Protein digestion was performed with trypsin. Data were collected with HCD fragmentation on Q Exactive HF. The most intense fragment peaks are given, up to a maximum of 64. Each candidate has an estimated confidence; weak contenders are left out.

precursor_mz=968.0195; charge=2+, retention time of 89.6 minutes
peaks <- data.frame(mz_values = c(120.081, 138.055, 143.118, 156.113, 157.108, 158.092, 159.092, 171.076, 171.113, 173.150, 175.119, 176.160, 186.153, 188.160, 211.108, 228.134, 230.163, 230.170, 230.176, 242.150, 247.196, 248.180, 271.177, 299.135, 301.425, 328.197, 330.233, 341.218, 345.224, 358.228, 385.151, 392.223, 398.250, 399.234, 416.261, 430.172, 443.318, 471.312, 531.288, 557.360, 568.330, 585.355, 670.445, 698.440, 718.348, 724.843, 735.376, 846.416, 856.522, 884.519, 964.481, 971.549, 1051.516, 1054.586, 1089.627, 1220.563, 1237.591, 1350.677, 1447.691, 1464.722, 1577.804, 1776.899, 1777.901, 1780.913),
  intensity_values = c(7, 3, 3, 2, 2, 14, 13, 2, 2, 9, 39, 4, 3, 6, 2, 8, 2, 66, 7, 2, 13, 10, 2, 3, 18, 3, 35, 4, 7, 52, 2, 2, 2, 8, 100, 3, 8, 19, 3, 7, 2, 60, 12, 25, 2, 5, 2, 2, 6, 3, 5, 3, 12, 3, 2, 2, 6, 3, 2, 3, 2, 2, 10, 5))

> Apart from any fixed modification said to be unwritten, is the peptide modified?
Yes, record a TMT 6/10/11-plex tag on the N-terminus.

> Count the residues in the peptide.
15 amino acid residues.

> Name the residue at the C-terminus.
It is arginine (R).

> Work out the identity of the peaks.
- 175.119: y1 +R
- 345.224: y3 +GL
- 416.261: y4 +A
- 531.288: y5 +D
- 735.376: y7 +FG
- 964.481: y9 +TQ
- 1051.516: y10 +S
- 1237.591: y11 +W
- 1350.677: y12 +L
- 1464.722: y13 +N
- 1577.804: y14 +L
- 358.228: b1 +[+229.1629]-Q
- 471.312: b2 +L
- 585.355: b3 +N
- 698.440: b4 +L
- 884.519: b5 +W
- 971.549: b6 +S
- 157.108: y1-H2O
- 158.092: y1-NH3
- 271.177: y2-NH3
- 328.197: y3-NH3
- 398.250: y4-H2O
- 399.234: y4-NH3
- 718.348: y7-NH3
- 846.416: y8-NH3
- 1220.563: y11-NH3
- 1447.691: y13-NH3
- 568.330: b3-NH3
- 1054.586: b7-H2O
- 330.233: a1
- 443.318: a2
- 557.360: a3
- 670.445: a4
- 856.522: a5
- 143.118: internal GL-CO
- 171.113: internal GL
- 228.134: internal LN
- 242.150: internal AGL
- 341.218: internal LNL
- 120.081: imm F
- 159.092: imm W
- 230.170: whole tag

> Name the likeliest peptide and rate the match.
#1 [+229.1629]-QLNLWSTQFGDAGLR | 99%

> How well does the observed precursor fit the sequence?
The computed m/z is 968.0179; the error is therefore +1.6 ppm.

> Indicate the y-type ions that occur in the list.
y1, y3, y4, y5, y7, y9, y10, y11, y12, y13 and y14.